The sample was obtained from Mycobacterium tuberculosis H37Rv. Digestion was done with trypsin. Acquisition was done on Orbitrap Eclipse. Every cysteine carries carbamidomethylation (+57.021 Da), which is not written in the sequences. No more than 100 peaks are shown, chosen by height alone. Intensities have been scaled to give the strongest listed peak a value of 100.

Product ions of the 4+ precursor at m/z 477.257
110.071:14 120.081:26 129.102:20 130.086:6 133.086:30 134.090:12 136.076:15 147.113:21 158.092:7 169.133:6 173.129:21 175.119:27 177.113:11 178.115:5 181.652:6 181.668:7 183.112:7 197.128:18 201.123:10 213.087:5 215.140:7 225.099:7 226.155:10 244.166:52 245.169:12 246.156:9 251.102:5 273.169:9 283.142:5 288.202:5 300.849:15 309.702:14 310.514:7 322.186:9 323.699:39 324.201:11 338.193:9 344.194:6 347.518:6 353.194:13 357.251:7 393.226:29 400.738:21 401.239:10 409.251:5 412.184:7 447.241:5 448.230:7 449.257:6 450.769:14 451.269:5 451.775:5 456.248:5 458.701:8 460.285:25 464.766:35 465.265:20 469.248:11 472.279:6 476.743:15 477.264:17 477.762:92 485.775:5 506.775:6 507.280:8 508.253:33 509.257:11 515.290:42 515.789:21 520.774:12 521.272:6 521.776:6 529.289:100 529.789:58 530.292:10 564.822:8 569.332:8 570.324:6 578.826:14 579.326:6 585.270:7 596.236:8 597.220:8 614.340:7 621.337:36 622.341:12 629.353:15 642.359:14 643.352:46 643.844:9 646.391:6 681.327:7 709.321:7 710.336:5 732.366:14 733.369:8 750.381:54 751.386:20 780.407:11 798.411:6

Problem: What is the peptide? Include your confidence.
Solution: RRPVHPGQEVELDFAR
Confidence: confident

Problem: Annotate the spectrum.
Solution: 110.071 [immonium H]; 120.081 [immonium F]; 158.092 [y1-NH3]; 169.133 [int PV-CO]; 175.119 [y1]; 197.128 [int PV]; 246.156 [y2]; 283.142 [int PGQ]; 323.699 [b5²⁺]; 324.201 [b5²⁺ iso1]; 353.194 [b9³⁺]; 393.226 [y3]; 400.738 [b7²⁺]; 401.239 [b7²⁺ iso1]; 412.184 [int PGQE]; 456.248 [b8-NH3²⁺]; 464.766 [b8²⁺]; 465.265 [b8²⁺ iso1]; 508.253 [y4]; 509.257 [y4 iso1]; 520.774 [b9-NH3²⁺]; 521.272 [b9-NH3²⁺ iso1]; 521.776 [b9-NH3²⁺ iso2]; 529.289 [b9²⁺]; 529.789 [b9²⁺ iso1]; 530.292 [b9²⁺ iso2]; 578.826 [b10²⁺]; 579.326 [b10²⁺ iso1]; 621.337 [y5]; 622.341 [y5 iso1]; 646.391 [b5]; 732.366 [y6-H2O]; 733.369 [y6-H2O iso1]; 750.381 [y6]; 751.386 [y6 iso1]

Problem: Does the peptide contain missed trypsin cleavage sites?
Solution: The number of missed sites is 1: after R1.

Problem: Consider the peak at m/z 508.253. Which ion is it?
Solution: That peak, m/z 508.253, is y4: the last 4 residues (DFAR), charge 1+.